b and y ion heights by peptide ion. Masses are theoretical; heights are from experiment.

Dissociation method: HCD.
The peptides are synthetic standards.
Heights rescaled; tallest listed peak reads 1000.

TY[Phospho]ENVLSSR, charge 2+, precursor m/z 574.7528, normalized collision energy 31
175.119(100) y1
262.151(120) y2
345.085(770) b2
349.183(580) y3
462.267(860) y4
474.127(250) b3
561.336(280) y5
588.170(230) b4
675.378(530) y6
687.239(160) b5
800.323(10) b6
804.421(1000) y7
1047.451(230) y8

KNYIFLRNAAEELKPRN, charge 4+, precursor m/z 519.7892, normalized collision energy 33
133.061(159) y1
136.074(159) Imm-Y
193.611(43) y3^2
243.145(43) b2
257.658(72) y4^2
289.162(29) y2
314.200(203) y5^2
378.722(58) y6^2
386.215(1000) y3
406.208(29) b3
443.243(29) y7^2
470.932(14) y12^3
478.762(14) y8^2
514.310(232) y4
519.293(29) b4
519.955(130) y13^3
525.298(29) b8^2
557.649(116) y14^3
560.817(43) b9^2
571.302(29) y10^2
596.335(87) b10^2
612.004(290) y15^3
627.394(101) y5
649.352(43) y11^2
650.018(333) y16^3
660.857(130) b11^2
666.361(14) b5
705.894(43) y12^2
725.378(174) b12^2
756.436(43) y6
779.445(203) b6
781.920(29) b13^2
835.970(159) y14^2
885.479(29) y7
917.502(14) y15^2

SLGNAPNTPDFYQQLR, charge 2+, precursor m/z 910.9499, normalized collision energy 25
175.119(60) y1
201.123(60) b2
258.145(20) b3
288.203(40) y2
372.188(80) b4
416.262(50) y3
443.225(450) b5
540.278(20) b6
544.320(70) y4
584.293(10) y9^2
654.321(30) b7
689.841(630) y11^2
707.383(70) y5
725.360(220) y12^2
755.368(100) b8
782.381(20) y13^2
810.892(130) y14^2
854.452(70) y6
867.434(10) y15^2
969.479(20) y7
1066.532(600) y8
1167.579(100) y9
1277.580(10) b12
1281.622(60) y10
1378.675(1000) y11
1449.712(70) y12
1620.776(10) y14

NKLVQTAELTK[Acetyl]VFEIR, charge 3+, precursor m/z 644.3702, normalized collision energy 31
175.119(200) y1
243.145(110) b2
282.661(10) y4^2
288.203(400) y2
292.182(20) b5^2
332.195(10) y5^2
342.706(40) b6^2
356.229(110) b3
378.224(10) b7^2
417.246(360) y3
442.745(40) b8^2
455.298(160) b4
467.771(90) y7^2
524.313(30) y8^2
549.811(30) b10^2
564.314(970) y4
583.356(90) b5
634.864(30) b11^2
663.382(1000) y5
684.404(120) b6
755.441(150) b7
833.488(540) y6
884.484(350) b8
934.536(620) y7
997.568(170) b9
1047.620(200) y8
1098.615(130) b10
1176.662(160) y9
1247.699(30) y10
1268.721(30) b11

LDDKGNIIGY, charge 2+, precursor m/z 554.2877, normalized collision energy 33
182.081(880) y1
229.118(70) b2
239.103(950) y2
344.145(30) b3
352.187(70) y3
378.698(20) b7^2
472.240(60) b4
529.262(60) b5
643.305(460) b6
756.389(1000) b7
764.430(20) y7
869.473(220) b8
879.457(70) y8
926.494(70) b9
994.484(70) y9

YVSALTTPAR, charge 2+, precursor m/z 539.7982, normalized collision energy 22
175.119(40) y1
263.139(450) b2
329.698(20) y6^2
343.209(80) y3
350.171(100) b3
408.732(60) y8^2
421.208(70) b4
444.257(130) y4
458.267(20) y9^2
534.292(140) b5
545.304(500) y5
635.340(20) b6
658.388(230) y6
729.425(110) y7
816.457(1000) y8
915.526(10) y9

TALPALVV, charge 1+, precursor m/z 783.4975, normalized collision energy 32
173.092(250) b2
217.155(60) y2
286.176(270) b3
330.239(80) y3
383.229(210) b4
401.276(10) y4
454.266(820) b5
498.329(1000) y5
567.350(520) b6
611.413(130) y6
666.419(170) b7

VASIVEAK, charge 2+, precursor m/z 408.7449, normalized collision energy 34
147.113(730) y1
171.113(660) b2
218.150(910) y2
258.145(130) b3
280.176(20) y5^2
347.193(550) y3
371.229(160) b4
446.261(770) y4
559.345(180) y5
646.377(1000) y6
717.414(620) y7

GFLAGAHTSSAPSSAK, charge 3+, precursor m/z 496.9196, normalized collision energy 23
205.097(170) b2
318.181(120) b3
389.218(30) b4
486.741(50) y10^2
489.267(30) y5
522.259(20) y11^2
550.770(370) y12^2
586.289(900) y13^2
642.831(1000) y14^2
647.336(20) y7
734.368(30) y8
835.416(30) y9

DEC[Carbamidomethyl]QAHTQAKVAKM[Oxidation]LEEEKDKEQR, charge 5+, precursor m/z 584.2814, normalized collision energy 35
175.119(711) y1
245.077(731) b2
280.661(173) y4^2
303.178(1000) y2
338.175(192) y5^2
402.222(308) y6^2
405.107(135) b3
432.220(404) y3
466.743(308) y7^2
526.931(77) y12^3
531.265(212) y8^2
550.610(96) y13^3
560.315(692) y4
583.633(96) y14^3
595.786(250) y9^2
626.331(58) y15^3
650.010(58) y16^3
652.328(327) y10^2
675.342(635) y5
725.846(192) y11^2
726.379(231) y18^3
772.065(96) y19^3
789.893(96) y12^2
795.745(58) y20^3
803.437(173) y6
825.412(115) y13^2
874.946(115) y14^2
932.480(115) y7
938.993(38) y15^2
1061.522(96) y8
1190.565(38) y9

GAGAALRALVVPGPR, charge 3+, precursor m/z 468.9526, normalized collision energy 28
129.066(90) b2
186.087(60) b3
213.627(140) y4^2
257.124(30) b4
263.161(10) y5^2
329.193(40) y3
334.696(10) b8^2
391.238(30) b9^2
426.246(560) y4
440.772(10) b10^2
482.806(20) y9^2
525.314(80) y5
539.348(90) y10^2
574.867(260) y11^2
597.347(10) b7
610.385(110) y12^2
624.383(60) y6
638.896(1000) y13^2
668.384(40) b8
781.468(80) b9
808.504(20) y8
880.536(180) b10
979.605(40) b11

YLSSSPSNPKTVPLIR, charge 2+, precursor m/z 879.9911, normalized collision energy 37
175.119(330) y1
277.155(360) b2
364.187(50) b3
462.305(70) y8^2
498.340(530) y4
519.327(60) y9^2
597.408(190) y5
611.369(330) y11^2
698.456(320) y6
741.917(100) y14^2
826.551(90) y7
923.604(1000) y8
1037.647(80) y9
1124.679(200) y10
1221.731(820) y11
1308.763(210) y12
1482.828(340) y14